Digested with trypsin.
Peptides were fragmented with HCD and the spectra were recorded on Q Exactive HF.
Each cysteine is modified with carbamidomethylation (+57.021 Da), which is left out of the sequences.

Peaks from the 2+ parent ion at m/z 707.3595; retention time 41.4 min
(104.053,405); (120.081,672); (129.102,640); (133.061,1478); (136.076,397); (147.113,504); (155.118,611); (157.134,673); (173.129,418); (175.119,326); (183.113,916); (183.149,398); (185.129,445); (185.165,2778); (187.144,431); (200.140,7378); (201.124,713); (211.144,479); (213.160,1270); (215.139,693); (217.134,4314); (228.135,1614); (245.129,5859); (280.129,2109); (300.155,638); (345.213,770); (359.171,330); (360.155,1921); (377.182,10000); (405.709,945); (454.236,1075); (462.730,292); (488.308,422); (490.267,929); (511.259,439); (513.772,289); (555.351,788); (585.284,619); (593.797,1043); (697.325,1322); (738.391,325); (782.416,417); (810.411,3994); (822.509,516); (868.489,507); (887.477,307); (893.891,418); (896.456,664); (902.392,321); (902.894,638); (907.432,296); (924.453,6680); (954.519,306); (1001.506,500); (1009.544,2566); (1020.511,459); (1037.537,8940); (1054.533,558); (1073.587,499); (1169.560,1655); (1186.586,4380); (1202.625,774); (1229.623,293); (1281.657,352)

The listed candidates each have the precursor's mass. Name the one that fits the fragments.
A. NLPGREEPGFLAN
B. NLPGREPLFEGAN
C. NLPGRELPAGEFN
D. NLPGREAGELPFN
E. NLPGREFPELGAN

(D)
The counts of b and y ions that match are 5 for A, 5 for B, 6 for C, 12 for D and 5 for E.

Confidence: firm, 99%
Fragment annotation: 120.08 [Imm-F] | 133.06 [y1] | 183.15 [int. LP-CO] | 200.14 [a2] | 211.14 [int. LP] | 217.13 [int. PF-CO] | 228.14 [b2] | 245.13 [int. PF] | 280.13 [y2] | 300.16 [int. GEL] | 359.17 [y3-H2O] | 360.16 [y3-NH3] | 377.18 [y3] | 462.73 [b9(2+)] | 490.27 [y4] | 511.26 [int. PGREA] | 585.28 [y11-NH3(2+)] | 593.80 [y11(2+)] | 738.39 [b7] | 896.46 [a9] | 907.43 [b9-NH3] | 924.45 [b9] | 1009.54 [a10] | 1020.51 [b10-NH3] | 1037.54 [b10] | 1169.56 [y11-NH3] | 1186.59 [y11] | 1281.66 [b12]